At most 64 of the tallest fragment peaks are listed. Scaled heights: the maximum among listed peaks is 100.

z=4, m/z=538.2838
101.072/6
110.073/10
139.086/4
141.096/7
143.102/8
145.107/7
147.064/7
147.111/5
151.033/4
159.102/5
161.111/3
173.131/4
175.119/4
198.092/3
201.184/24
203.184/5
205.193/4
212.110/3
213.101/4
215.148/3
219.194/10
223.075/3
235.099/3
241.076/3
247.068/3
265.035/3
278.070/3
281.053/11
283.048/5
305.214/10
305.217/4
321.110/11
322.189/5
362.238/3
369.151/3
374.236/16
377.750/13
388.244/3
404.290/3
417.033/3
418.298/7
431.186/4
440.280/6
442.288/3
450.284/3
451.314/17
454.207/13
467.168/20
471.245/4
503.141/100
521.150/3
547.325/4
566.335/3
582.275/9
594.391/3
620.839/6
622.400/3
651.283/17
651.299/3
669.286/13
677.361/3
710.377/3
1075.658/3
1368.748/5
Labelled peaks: 451.314 (y1 +K(itraq8)); 377.750 (y3^2 +FR); 620.839 (y7^2); 1368.748 (y8 +Q); 454.207 (b1 +(itraq8)-C(mmts)); 582.275 (b2 +Q); 547.325 (y6-H2O^2); 651.283 (b3-H2O); 101.072 (imm(Q)); 305.214 (tag ion)
Potential peptides: {"(itraq8)-C(mmts)QSLQEELDFRK(itraq8)": "almost certain"}
PTMs: an iTRAQ 8-plex tag on the N-terminus, methylthio (MMTS) blocking on C1 and an iTRAQ 8-plex tag on K12
Share of listed intensity explained: 20%
Bonds covered: 6 of 11
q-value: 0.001
Source protein: Lamin-B2 (LMNB2, Q03252)
Species: Homo sapiens
Order not shown by the fragments: S3-L4, E6-D9, F10-R11

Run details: Taxon: Homo sapiens. Sample conditions: strain: Calu-3; material: cells. Protein cleavage by trypsin. Analysis was carried out on TripleTOF 5600.